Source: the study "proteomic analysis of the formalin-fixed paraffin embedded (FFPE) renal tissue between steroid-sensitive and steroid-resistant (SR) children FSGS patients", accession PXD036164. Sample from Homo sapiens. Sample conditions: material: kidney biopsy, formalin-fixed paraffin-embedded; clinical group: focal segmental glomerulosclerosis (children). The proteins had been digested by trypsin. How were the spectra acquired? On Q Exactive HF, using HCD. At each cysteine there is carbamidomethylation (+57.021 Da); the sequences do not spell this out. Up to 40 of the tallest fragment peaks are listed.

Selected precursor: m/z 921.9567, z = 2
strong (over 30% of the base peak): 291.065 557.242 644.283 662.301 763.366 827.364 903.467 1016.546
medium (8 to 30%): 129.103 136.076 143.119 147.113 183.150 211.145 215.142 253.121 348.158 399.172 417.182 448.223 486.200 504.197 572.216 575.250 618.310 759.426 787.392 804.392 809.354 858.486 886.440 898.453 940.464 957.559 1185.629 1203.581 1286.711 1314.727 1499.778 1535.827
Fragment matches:
ion	m/z
y2	253.121
y8	827.364
b8	804.392
b9	903.467
b10	1016.546
y8-CH4SO	763.366
y8-H2O	809.354
b9-NH3	886.440
a2	215.142
internal-PATM(ox)	417.182
internal-VAYN	448.223
internal-PATM(ox)SA	575.250
immonium Y	136.076
Proposed peptide: LEGGVAYNVIPATM(ox)SASF
Reliability: about even
Other possibilities: LEGGVAYNVIP(ox)ATMSASF [less likely]